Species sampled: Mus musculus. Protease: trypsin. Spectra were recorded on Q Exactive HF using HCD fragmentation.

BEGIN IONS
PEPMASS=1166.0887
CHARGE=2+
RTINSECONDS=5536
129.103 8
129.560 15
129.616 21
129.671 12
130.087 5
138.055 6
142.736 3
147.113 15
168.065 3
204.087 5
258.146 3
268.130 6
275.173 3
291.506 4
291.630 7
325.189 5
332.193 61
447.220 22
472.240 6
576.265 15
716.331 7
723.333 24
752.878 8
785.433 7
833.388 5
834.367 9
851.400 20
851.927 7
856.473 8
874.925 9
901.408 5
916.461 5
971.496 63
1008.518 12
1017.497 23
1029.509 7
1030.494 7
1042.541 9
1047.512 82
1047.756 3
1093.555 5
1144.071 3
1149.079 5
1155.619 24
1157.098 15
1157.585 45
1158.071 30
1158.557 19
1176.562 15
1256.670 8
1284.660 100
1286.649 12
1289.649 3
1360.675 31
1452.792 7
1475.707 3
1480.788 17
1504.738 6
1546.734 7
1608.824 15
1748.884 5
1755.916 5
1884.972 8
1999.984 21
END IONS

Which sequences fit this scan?
WERLTVADALEPVQFEDGQK (secure, 99%)

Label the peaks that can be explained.
147.113 [y1], 275.173 [y2], 332.193 [y3], 447.220 [y4], 576.265 [y5], 723.333 [y6], 851.400 [y7], 1047.512 [y9], 1176.562 [y10], 1289.649 [y11], 1360.675 [y12], 1475.707 [y13], 1546.734 [y14], 1008.518 [y18(2+)], 785.433 [b6], 856.473 [b7], 971.496 [b8], 1042.541 [b9], 1155.619 [b10], 1284.660 [b11], 1480.788 [b13], 1608.824 [b14], 1755.916 [b15], 1884.972 [b16], 1999.984 [b17], 129.103 [y1-H2O], 130.087 [y1-NH3], 258.146 [y2-NH3], 833.388 [y7-H2O], 834.367 [y7-NH3], 1029.509 [y9-H2O], 1030.494 [y9-NH3], 1158.557 [y10-H2O], 1256.670 [a11], 1452.792 [a13], 1157.098 [p-H2O(2+)], 1157.585 [p-NH3(2+)], 325.189 [int PVQ], 716.331 [int PVQFED]

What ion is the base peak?
Peak at m/z 1284.660, assigned b11: the first 11 residues (WERLTVADALE), charge 1+.

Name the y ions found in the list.
y1, y2, y3, y4, y5, y6, y7, y9, y10, y11, y12, y13, y14 and y18.

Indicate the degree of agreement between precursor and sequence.
The calculated value is m/z 1166.0844, and the resulting error is +3.7 ppm.